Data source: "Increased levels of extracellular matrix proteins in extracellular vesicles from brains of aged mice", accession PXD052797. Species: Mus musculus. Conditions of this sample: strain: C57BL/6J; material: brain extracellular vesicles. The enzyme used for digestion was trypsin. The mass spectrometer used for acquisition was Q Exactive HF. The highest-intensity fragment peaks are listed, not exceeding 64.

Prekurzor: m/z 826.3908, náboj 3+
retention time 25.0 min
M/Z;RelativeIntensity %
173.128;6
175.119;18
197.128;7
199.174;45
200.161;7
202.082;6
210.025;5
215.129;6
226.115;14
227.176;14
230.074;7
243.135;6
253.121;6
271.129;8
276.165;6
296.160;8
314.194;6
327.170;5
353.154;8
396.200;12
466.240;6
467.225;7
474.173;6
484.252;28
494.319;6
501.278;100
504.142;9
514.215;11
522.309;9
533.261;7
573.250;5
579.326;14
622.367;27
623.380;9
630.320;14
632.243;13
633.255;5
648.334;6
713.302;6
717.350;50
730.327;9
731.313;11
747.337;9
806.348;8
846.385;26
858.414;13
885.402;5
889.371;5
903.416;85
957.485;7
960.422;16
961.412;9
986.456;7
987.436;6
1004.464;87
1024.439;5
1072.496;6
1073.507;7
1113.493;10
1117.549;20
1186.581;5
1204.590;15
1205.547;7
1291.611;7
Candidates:
* IISAHGC(triox)KVDNSSLTGESEPQTR (60%)
Observed mass: 2476.151 Da
Fragment annotation: 175.119: y1 +R, 276.165: y2 +T, 501.278: y4 +PQ, 630.320: y5 +E, 717.350: y6 +S, 846.385: y7 +E, 903.416: y8 +G, 1004.464: y9 +T, 1117.549: y10 +L, 1204.590: y11 +S, 1291.611: y12 +S, 227.176: b2 +II, 522.309: b5 +SAH, 579.326: b6 +G, 730.327: b7 +C(triox), 858.414: b8 +K, 957.485: b9 +V, 1072.496: b10 +D, 484.252: y4-NH3, 885.402: y8-H2O, 986.456: y9-H2O, 987.436: y9-NH3, 1186.581: y11-H2O, 202.082: NS internal, 353.154: SAHG internal, 474.173: HGC(triox)K internal, 1073.507: b10 iso1